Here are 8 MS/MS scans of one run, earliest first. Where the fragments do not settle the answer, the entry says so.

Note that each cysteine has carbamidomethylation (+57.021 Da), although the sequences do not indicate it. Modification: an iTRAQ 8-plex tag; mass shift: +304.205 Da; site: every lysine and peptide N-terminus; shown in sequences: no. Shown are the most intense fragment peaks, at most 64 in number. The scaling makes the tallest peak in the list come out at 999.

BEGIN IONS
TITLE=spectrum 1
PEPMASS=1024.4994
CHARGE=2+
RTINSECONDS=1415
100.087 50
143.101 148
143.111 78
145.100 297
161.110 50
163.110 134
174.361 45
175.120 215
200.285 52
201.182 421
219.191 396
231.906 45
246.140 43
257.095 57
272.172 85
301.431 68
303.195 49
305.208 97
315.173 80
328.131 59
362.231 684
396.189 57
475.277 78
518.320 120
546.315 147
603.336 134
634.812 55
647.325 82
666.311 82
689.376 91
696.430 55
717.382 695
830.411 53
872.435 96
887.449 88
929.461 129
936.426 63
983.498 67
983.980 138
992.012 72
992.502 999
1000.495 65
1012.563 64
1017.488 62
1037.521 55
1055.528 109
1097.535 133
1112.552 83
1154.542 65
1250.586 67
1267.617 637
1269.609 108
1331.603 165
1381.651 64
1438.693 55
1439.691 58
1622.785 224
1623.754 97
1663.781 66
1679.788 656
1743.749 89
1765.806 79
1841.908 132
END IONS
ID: GP[+15.9949]AGNP[+15.9949]GPAGPQGFQGM[+15.9949]R
Probability correct: 60%
Close rivals: GP[+15.9949]AGNP[+15.9949]GPAGP[+15.9949]QGFQGMR 15%; something else 25%
The peaks do not settle the modification site.
Measured neutral mass: 2046.984 Da
Fragment ions (top candidate):
175.12  y1+
936.43  y8+
1331.60  y13+
666.31  y13++
362.23  b1+
475.28  b2+
546.32  b3+
603.34  b4+
717.38  b5+
830.41  b6+
887.45  b7+
1055.53  b9+
1112.55  b10+
315.17  y3-CH4SO+
647.33  y6-CH4SO+
872.44  y8-CH4SO+
1000.50  y10-CH4SO+
1097.54  y11-CH4SO+
1267.62  y13-CH4SO+
1381.65  y14-CH4SO+
1037.52  b9-H2O+
518.32  a3+
305.21  intact tag

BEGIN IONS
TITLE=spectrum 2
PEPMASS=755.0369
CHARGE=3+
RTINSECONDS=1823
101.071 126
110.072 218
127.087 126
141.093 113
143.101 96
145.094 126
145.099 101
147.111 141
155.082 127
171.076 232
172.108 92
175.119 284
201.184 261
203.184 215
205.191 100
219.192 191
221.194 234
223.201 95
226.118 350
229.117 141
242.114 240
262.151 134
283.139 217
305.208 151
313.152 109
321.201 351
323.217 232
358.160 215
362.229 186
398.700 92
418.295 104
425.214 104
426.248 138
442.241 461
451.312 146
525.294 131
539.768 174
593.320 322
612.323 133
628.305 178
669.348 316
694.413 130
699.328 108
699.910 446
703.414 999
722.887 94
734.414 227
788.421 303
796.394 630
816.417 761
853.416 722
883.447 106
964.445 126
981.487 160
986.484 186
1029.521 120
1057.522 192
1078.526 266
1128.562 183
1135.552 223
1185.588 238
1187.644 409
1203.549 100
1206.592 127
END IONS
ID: GYSGFP[+15.9949]GAAGPQGPAGEP[+15.9949]GPR
Probability correct: 70%
Close rivals: something else 30%
Measured neutral mass: 2262.089 Da
Fragment ions:
175.12  y1+
442.24  y4+
628.31  y6+
796.39  y8+
398.70  y8++
853.42  y9+
981.49  y10+
1078.53  y11+
539.77  y11++
1135.55  y12+
1206.59  y13+
362.23  b1+
525.29  b2+
612.32  b3+
669.35  b4+
816.42  b5+
986.48  b7+
1057.52  b8+
1128.56  b9+
1185.59  b10+
425.21  y4-NH3+
964.45  y10-NH3+
788.42  a5+
127.09  int GP-CO
155.08  int GP
171.08  int P[+15.9949]G
226.12  int PQ
242.11  int P[+15.9949]GA
283.14  int GPQ
313.15  int P[+15.9949]GAA
101.07  immonium Q

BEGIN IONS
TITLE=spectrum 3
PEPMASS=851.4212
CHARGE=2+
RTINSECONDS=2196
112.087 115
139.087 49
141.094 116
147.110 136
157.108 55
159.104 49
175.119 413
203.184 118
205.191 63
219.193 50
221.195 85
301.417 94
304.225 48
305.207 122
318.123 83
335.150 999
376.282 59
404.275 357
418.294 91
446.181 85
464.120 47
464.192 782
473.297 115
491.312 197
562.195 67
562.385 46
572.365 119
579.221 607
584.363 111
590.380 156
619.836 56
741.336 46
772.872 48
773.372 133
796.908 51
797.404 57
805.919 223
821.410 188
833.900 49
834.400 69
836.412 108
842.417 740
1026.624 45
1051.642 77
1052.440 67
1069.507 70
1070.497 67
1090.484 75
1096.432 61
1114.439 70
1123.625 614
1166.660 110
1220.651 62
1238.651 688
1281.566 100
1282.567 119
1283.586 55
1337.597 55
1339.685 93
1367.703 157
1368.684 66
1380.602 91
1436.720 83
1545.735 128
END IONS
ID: VSVPIVSDDECR + a sodium ion in place of a proton (+21.982 Da) (site open)
Probability correct: 90%
Measured neutral mass: 1700.828 Da
Fragment ions:
175.12  y1+
335.15  y2+
464.19  y3+
579.22  y4+
404.28  b1+
491.31  b2+
590.38  b3+
1123.63  b8+
1238.65  b9+
1367.70  b10+
157.11  y1-H2O+
318.12  y2-NH3+
446.18  y3-H2O+
562.20  y4-NH3+
473.30  b2-H2O+
572.37  b3-H2O+
1220.65  b9-H2O+
376.28  a1+
562.39  a3+
842.42  precursor-H2O++
112.09  immonium R-NH3

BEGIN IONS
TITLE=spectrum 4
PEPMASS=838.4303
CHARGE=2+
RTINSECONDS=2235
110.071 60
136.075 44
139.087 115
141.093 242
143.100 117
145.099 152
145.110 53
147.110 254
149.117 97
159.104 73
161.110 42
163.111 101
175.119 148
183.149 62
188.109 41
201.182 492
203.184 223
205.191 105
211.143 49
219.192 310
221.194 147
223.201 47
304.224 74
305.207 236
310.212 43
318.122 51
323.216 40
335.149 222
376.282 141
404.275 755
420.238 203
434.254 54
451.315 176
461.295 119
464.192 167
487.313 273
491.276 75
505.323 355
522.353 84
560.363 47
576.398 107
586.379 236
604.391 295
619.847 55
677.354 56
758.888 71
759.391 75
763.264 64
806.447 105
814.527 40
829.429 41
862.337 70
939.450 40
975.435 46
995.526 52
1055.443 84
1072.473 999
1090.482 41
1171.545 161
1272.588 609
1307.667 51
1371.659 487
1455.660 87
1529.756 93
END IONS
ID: VTVPIVS[-18.0106]DDECR
Probability correct: 45%
Close rivals: VTVPIVSD[-18.0106]DECR 20%; VTVPIVSDD[-18.0106]ECR 20%
The peaks do not settle the modification site.
Measured neutral mass: 1674.846 Da
Fragment ions (top candidate):
175.12  y1+
335.15  y2+
464.19  y3+
763.26  y6+
862.34  y7+
975.44  y8+
1072.47  y9+
1171.55  y10+
1272.59  y11+
404.28  b1+
505.32  b2+
604.39  b3+
814.53  b5+
318.12  y2-NH3+
1055.44  y9-NH3+
487.31  b2-H2O+
586.38  b3-H2O+
376.28  a1+
576.40  a3+
829.43  precursor-H2O++
183.15  int PI-CO
211.14  int PI
310.21  int VPI

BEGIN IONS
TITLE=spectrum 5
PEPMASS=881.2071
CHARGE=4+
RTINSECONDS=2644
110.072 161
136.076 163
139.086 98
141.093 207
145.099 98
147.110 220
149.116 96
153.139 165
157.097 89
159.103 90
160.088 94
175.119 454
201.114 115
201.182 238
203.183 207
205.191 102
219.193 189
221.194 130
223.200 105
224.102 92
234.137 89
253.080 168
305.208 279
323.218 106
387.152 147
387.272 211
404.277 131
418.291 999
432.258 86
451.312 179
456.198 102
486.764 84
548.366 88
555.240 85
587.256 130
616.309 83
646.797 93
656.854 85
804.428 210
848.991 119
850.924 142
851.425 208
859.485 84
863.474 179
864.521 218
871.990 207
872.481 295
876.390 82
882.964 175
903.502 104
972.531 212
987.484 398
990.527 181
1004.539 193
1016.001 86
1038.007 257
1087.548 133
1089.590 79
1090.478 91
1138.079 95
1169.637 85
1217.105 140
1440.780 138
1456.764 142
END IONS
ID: LPSSDVSVGTTVTPTGWGRP[+15.9949]SDSASGISDVLR
Probability correct: 15%
Close rivals: LPSSDVSVGTTVTP[+15.9949]TGWGRPSDSASGISDVLR 15%; LPSSDVSVGTTVTPTGW[+15.9949]GRPSDSASGISDVLR 10%; something else 60%
The peaks do not settle the modification site.
Measured neutral mass: 3520.799 Da
Fragment ions (top candidate):
175.12  y1+
387.27  y3+
1004.54  y10+
987.48  y19++
1038.01  y20++
1087.55  y21++
1138.08  y22++
1217.11  y24++
418.29  b1+
804.43  b5+
903.50  b6+
990.53  b7+
1089.59  b8+
850.92  y16-H2O++
851.43  y16-NH3++
972.53  b7-H2O+
387.15  int PSSD

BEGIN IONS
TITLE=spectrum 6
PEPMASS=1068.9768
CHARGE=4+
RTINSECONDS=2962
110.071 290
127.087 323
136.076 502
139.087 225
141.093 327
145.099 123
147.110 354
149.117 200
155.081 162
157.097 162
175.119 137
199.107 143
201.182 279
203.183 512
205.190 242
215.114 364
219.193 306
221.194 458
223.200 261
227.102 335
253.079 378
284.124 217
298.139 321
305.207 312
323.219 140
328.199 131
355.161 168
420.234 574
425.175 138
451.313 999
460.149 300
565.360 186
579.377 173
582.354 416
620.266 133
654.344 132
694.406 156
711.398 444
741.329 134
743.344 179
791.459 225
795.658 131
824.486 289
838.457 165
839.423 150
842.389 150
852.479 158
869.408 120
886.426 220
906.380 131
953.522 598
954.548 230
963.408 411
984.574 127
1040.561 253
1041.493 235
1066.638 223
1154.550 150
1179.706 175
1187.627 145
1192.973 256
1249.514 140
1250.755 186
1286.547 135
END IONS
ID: N[+0.9840]WGHHWNEN[+0.9840]GASDNPCSDIYAGPEAFSEIEMK
Probability correct: 75%
Close rivals: N[+0.9840]WGHHWN[+0.9840]ENGASDNPCSDIYAGPEAFSEIEMK 15%; something else 10%
The peaks do not settle the modification site.
Measured neutral mass: 4271.878 Da
Fragment ions (top candidate):
451.31  y1+
582.35  y2+
711.40  y3+
824.49  y4+
953.52  y5+
1040.56  y6+
1187.63  y7+
420.23  b1+
741.33  b9++
906.38  b13++
963.41  b14++
1192.97  b18++
795.66  b18+++
1249.51  b19++
284.12  int GPE
298.14  int PEA
355.16  int AGPE
460.15  int PCSD
110.07  immonium H
136.08  immonium Y

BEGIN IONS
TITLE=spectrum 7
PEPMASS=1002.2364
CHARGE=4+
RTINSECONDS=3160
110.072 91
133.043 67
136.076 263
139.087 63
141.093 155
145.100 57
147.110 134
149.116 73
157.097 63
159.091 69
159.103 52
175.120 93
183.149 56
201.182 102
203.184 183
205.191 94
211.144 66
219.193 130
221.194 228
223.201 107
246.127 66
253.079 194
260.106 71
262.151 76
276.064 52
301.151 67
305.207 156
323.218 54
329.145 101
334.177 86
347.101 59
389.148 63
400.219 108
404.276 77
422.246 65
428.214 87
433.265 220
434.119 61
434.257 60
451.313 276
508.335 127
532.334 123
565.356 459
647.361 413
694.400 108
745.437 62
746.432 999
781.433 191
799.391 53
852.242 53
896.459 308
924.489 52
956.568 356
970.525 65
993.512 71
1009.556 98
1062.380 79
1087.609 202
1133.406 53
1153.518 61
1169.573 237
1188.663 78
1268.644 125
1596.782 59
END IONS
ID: QVDVPIMTNDDCN[+0.9840]AVYGIVGN[+0.9840]GVVCIDSEGGK
Probability correct: 40%
Close rivals: QVDVPIMTN[+0.9840]DDCNAVYGIVGN[+0.9840]GVVCIDSEGGK 30%; QVDVPIMTNDDCNAVYGIVGN[+0.9840]GVVCIDSEGGK with an M+1 precursor 15%
Source protein: chymotrypsin (chymotrypsin B, O18488)
Measured neutral mass: 4004.916 Da
Fragment ions (top candidate):
451.31  y1+
508.34  y2+
565.36  y3+
694.40  y4+
781.43  y5+
896.46  y6+
1009.56  y7+
1169.57  y8+
1268.64  y9+
1596.78  y13+
433.27  b1+
532.33  b2+
647.36  b3+
746.43  b4+
956.57  b6+
1087.61  b7+
1188.66  b8+
924.49  y16-H2O++
157.10  int VG
183.15  int PI-CO
211.14  int PI
260.11  int VC
276.06  int DC
329.15  int VGN[+0.9840]G
334.18  int AVY
347.10  int CN[+0.9840]A
389.15  int CID
133.04  immonium C(cam)
136.08  immonium Y

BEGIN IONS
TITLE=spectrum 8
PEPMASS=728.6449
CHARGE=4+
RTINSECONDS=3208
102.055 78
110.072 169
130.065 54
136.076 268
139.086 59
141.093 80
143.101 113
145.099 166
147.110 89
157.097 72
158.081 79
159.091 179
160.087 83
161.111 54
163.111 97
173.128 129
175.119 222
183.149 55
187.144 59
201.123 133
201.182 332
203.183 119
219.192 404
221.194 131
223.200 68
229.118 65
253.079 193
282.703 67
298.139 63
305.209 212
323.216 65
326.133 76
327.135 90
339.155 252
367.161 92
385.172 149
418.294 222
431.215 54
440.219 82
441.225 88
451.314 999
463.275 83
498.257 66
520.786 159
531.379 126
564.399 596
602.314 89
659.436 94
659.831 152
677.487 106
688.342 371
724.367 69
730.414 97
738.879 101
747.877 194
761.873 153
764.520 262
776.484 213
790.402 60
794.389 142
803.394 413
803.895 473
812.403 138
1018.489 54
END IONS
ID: IIQHEDYN[-17.0265]GFTISNDISLLK
Probability correct: 35%
Close rivals: IIQHEDYN[-17.0265]GFTLSNDISLLK 35%; something else 30%
I/L variants: identical fragment masses.
Measured neutral mass: 2910.550 Da
Fragment ions (top candidate):
451.31  y1+
564.40  y2+
282.70  y2++
677.49  y3+
764.52  y4+
794.39  y18+++
418.29  b1+
531.38  b2+
659.44  b3+
463.28  b5++
520.79  b6++
602.31  b7++
803.39  b11++
102.06  immonium E
110.07  immonium H
136.08  immonium Y
305.21  intact tag
803.90  b11++ isotope

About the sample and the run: Source organism: Penaeus vannamei. The sample: material: hepatopancreas; treatment: white spot syndrome virus infection; time: 12 h post infection. Protein digestion was performed with trypsin. Spectrometer: Q Exactive HF.